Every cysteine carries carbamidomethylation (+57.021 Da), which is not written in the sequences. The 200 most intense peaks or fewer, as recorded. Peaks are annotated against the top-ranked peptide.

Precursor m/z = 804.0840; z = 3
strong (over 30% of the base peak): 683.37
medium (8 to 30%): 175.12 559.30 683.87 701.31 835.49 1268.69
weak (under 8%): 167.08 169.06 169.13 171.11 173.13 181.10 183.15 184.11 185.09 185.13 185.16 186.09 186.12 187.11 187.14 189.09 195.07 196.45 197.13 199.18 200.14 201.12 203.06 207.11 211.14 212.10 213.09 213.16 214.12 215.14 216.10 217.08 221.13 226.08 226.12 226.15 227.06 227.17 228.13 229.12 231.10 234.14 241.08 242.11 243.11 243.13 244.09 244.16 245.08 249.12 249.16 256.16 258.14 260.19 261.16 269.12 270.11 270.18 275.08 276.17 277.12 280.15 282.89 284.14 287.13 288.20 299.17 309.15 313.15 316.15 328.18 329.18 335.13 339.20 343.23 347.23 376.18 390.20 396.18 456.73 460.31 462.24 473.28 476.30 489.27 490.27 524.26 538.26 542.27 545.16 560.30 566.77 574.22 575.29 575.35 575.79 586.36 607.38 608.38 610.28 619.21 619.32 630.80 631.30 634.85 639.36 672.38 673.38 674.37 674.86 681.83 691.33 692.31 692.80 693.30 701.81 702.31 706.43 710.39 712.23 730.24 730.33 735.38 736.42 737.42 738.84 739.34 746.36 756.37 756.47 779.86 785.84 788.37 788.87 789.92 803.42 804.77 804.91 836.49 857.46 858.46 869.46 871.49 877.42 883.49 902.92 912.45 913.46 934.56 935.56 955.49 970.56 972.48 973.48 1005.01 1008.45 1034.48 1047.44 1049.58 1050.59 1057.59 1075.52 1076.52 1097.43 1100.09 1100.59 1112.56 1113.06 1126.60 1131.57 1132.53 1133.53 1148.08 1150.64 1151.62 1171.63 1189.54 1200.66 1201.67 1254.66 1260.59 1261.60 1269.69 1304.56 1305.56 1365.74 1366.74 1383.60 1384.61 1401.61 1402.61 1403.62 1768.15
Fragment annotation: 234.14 (y2 +SK) | 347.23 (y3 +I) | 460.31 (y4 +L) | 607.38 (y5 +F) | 736.42 (y6 +E) | 835.49 (y7 +V) | 934.56 (y8 +V) | 1049.58 (y9 +D) | 691.33 (y18(3+)) | 226.15 (b2 +KP) | 476.30 (b4 +LH) | 639.36 (b5 +Y) | 710.39 (b6 +A) | 912.45 (b8 +SD) | 456.73 (b8(2+)) | 1075.52 (b9 +Y) | 538.26 (b9(2+)) | 1132.53 (b10 +G) | 566.77 (b10(2+)) | 1260.59 (b11 +Q) | 630.80 (b11(2+)) | 738.84 (b13(2+) +TD) | 788.37 (b14(2+) +V) | 730.33 (b13-NH3(2+)) | 779.86 (b14-NH3(2+)) | 608.38 (y5 isotope) | 631.30 (b11(2+) isotope) | 737.42 (y6 isotope) | 739.34 (b13(2+) isotope) | 788.87 (b14(2+) isotope) | 836.49 (y7 isotope) | 913.46 (b8 isotope) | 935.56 (y8 isotope) | 1050.59 (y9 isotope) | 1076.52 (b9 isotope) | 1133.53 (b10 isotope) | 1261.60 (b11 isotope)
Suggested sequence: KPLHYASDYGQTDVVEFLISK - 99%
Formula: C111H168N26O34; Monoisotopic mass: 2409.2216 Da; Intensity explained: 18%; Bonds covered: 17 of 20; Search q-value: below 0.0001; Source protein: Myotrophin (MTPN, A0A671WRJ5); Protein positions: 38-58; Precursor neutral mass: 2409.230 Da; Order taken from the database: K1-P2, S7-D8, S20-K21

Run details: Sample species: Sparus aurata. Conditions of this sample: material: skin mucus; treatment: hypoxia. Digested with trypsin. Mass spectrometer used: Q Exactive.